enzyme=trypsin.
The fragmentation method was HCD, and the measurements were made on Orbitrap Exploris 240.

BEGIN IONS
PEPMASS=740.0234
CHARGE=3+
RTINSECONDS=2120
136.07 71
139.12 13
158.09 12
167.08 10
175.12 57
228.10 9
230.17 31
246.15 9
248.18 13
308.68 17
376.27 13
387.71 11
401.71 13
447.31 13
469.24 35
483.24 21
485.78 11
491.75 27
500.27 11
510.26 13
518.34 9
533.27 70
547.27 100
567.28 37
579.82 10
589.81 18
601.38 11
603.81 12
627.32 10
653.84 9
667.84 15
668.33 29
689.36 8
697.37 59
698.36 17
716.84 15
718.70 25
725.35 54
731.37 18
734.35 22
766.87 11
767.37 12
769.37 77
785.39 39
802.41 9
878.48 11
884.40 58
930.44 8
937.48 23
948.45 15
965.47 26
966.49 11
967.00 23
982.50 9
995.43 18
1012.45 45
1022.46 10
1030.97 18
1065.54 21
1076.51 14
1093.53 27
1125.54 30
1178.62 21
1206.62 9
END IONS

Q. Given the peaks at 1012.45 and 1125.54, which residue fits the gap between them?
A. The gap equals 113.09 and corresponds to leucine or isoleucine (L/I), which has a residue mass of 113.08.

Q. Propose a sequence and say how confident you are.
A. [+229.1629]-EREASYQLQDTTGYTAR (0.99)

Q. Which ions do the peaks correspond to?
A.
* 175.12 = y1 +R
* 246.15 = y2 +A
* 510.26 = y4 +YT
* 567.28 = y5 +G
* 668.33 = y6 +T
* 769.37 = y7 +T
* 884.40 = y8 +D
* 1012.45 = y9 +Q
* 1125.54 = y10 +L
* 930.44 = y16^2
* 802.41 = b5
* 401.71 = b5^2
* 965.47 = b6 +Y
* 483.24 = b6^2
* 1093.53 = b7 +Q
* 547.27 = b7^2
* 1206.62 = b8 +L
* 603.81 = b8^2
* 667.84 = b9^2 +Q
* 725.35 = b10^2 +D
* 158.09 = y1-17
* 995.43 = y9-17
* 627.32 = b3-17
* 697.37 = b4-18
* 698.36 = b4-17
* 785.39 = b5-17
* 948.45 = b6-17
* 1076.51 = b7-17
* 716.84 = b10-17^2
* 766.87 = b11-18^2
* 937.48 = a6
* 1065.54 = a7
* 1178.62 = a8
* 734.35 = p-17^3
* 136.07 = imm Y
* 230.17 = tag ion
* 767.37 = b11-18^2 M+1

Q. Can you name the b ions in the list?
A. b5, b6, b7, b8, b9 and b10.

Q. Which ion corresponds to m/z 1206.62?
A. The ion b8 accounts for m/z 1206.62: the first 8 residues (EREASYQL), charge 1+.